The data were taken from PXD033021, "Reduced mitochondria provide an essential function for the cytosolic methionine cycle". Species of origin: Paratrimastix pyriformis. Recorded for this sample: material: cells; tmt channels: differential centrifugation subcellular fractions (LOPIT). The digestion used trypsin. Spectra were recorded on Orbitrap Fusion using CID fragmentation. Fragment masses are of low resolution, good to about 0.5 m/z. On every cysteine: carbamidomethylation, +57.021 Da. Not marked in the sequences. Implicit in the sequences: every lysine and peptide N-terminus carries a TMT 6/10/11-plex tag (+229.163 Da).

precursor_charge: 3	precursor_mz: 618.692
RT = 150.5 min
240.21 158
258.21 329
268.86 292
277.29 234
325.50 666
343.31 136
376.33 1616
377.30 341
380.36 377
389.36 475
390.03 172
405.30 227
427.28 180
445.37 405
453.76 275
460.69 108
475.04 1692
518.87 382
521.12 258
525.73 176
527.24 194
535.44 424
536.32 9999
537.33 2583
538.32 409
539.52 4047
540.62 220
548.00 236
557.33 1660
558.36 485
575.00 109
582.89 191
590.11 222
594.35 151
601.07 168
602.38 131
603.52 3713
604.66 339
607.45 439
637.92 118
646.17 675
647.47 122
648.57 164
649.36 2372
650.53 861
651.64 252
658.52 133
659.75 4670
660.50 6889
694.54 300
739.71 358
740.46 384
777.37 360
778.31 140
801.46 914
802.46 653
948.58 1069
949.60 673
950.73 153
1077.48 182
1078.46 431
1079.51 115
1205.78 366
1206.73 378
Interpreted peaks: y_1+ = 376.33; y_2+ = 536.32; y_3+ = 649.36; y_4+ = 777.37; y_4++ = 389.36; y_5++ = 453.76; b_3+ = 557.33; b_5+ = 801.46; b_6+ = 948.58; b_6++ = 475.04; b_7++ = 539.52; b_8+ = 1205.78; b_8++ = 603.52; b_9++ = 659.75; y_1+ iso1 = 377.30; y_2+ iso1 = 537.33; b_3+ iso1 = 558.36; y_3+ iso1 = 650.53; y_4+ iso1 = 778.31; b_6+ iso1 = 949.60
Putative peptide: ITLPFFEQICK
Probability: 0.99
Could also be: none
Modifications: only the fixed ones
Elemental formula: C82[13C]8H142N16[15N]2O21S
Calculated monoisotopic mass: 1853.0527 Da
Explained intensity: 67%
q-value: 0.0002
Protein match: Thymus-specific serine protease (PAPYR_9586, A0ABQ8U7Y3)
Order not shown by the fragments: I1-L3, P4-F5